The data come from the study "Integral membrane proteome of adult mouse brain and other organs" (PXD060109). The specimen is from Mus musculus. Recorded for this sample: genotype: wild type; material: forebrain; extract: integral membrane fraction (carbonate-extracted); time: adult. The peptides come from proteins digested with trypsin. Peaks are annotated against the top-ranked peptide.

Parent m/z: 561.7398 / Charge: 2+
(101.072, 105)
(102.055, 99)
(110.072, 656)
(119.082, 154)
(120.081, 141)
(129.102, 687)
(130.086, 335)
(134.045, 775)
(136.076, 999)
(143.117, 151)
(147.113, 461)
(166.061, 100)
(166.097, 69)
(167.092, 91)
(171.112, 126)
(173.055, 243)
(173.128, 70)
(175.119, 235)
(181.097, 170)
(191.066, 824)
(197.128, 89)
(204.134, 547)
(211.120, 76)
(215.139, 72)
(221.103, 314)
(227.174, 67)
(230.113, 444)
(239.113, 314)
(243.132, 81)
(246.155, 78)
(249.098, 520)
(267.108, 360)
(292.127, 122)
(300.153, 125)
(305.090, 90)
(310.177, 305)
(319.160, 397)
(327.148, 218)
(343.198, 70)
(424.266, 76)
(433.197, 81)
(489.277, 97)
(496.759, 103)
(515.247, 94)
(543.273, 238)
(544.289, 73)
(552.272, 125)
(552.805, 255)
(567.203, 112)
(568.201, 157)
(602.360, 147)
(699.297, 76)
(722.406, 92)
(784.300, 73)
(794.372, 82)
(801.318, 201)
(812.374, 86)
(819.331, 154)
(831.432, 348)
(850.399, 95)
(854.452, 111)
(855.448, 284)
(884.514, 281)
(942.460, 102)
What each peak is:
m/z 101.07: immonium Q
m/z 134.05: y1
m/z 173.06: y2-H2O
m/z 191.07: y2
m/z 230.11: b2
m/z 343.20: b3
m/z 515.25: b5
m/z 801.32: b8-H2O
m/z 819.33: b8
Candidates:
* TQLGDC(+57.02)SGIGD | 99%
PTMs: carbamidomethylation on C6
Molecular formula: C43H71N13O20S
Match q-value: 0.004
Protein: Sodium/potassium-transporting ATPase subunit beta-2 (Atp1b2, P14231)
Organism: Mus musculus
Specificity: one end was not made by the enzyme
Stretches of unproven order: T1-Q2, G4-D5, C6-G8